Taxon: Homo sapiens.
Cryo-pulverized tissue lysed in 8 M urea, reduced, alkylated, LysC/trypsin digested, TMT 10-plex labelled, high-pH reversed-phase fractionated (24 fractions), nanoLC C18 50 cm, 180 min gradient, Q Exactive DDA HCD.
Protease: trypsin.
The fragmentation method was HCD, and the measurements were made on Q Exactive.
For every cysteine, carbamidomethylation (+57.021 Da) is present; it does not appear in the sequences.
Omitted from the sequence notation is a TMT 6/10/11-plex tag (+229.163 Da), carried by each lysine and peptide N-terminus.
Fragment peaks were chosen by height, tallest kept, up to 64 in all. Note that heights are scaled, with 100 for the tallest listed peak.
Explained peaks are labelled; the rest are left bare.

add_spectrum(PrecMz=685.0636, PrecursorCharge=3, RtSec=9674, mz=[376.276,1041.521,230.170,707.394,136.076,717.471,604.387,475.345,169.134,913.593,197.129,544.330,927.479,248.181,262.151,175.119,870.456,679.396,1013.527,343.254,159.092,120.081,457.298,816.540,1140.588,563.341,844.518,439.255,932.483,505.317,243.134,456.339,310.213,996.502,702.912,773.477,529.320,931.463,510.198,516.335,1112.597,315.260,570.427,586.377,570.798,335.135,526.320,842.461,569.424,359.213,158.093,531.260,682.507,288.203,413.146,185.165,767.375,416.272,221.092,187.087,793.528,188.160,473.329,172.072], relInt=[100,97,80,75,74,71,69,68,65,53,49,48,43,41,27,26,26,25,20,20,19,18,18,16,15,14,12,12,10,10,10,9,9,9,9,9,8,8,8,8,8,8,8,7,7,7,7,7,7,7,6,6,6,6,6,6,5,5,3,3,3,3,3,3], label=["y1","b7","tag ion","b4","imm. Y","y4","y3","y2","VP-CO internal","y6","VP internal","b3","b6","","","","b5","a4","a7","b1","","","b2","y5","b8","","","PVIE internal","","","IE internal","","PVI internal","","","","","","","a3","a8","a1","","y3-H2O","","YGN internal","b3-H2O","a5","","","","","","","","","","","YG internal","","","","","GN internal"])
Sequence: LNSYYGNVPVIEVK (prob. 0.99)
PTMs: only the fixed ones; Molecular formula: C90[13C]8H155N19[15N]2O26; Share of listed intensity explained: 77%; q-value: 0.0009; Organism: Homo sapiens; Measured neutral mass: 2052.169 Da